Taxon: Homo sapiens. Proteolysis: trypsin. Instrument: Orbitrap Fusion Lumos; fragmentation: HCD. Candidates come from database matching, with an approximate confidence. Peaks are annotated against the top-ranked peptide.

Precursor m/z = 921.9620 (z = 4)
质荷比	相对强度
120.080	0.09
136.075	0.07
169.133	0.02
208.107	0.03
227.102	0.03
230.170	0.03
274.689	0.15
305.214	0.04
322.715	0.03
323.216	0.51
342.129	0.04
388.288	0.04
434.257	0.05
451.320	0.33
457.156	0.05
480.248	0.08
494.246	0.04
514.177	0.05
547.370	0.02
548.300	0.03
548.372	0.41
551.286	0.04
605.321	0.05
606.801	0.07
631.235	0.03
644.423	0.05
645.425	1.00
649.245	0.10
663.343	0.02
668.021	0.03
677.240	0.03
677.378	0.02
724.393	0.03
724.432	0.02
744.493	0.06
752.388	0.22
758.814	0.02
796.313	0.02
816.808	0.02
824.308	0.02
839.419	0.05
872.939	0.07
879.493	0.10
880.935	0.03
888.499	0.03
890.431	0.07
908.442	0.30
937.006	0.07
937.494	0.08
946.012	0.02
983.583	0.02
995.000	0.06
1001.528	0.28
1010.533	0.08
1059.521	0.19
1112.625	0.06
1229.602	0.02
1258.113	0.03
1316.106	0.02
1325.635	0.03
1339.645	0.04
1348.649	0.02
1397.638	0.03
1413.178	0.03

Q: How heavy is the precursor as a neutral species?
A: Take the m/z, subtract 1.00728, multiply what remains by 4, and you get 3683.819 Da.

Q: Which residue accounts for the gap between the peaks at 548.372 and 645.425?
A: That is a gap of 97.053, so it matches proline (P) (residue mass 97.053).

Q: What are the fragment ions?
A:
  451.32 y1 +K(tmtpro)
  548.37 y2 +P
  274.69 y2++
  645.43 y3 +P
  323.22 y3++
  744.49 y4 +V
  434.26 b1 +(tmtpro)-E
  548.30 b2 +N
  605.32 b3 +G
  752.39 b4 +F
  839.42 b5 +S
  937.49 b11++
  995.00 b12++ +D
  1059.52 b13++ +E
  1316.11 b18++
  1397.64 b19++ +Y
  908.44 b6-H3PO4
  888.50 b11-H3PO4++
  946.01 b12-H3PO4++
  1010.53 b13-H3PO4++
  1348.65 b19-H3PO4++
  724.39 a4
  227.10 int EP
  342.13 int DEP
  457.16 int PEDD
  514.18 int PEDDG
  677.24 int PEDDGY
  677.38 int K(tmtpro)DE
  983.58 int PPQIK(tmtpro)D
  120.08 immonium F
  136.08 immonium Y
  305.21 intact tag

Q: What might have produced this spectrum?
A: (tmtpro)-ENGFSS(ph)PPQIK(tmtpro)DEPEDDGYFVPPK(tmtpro)
Certainty: secure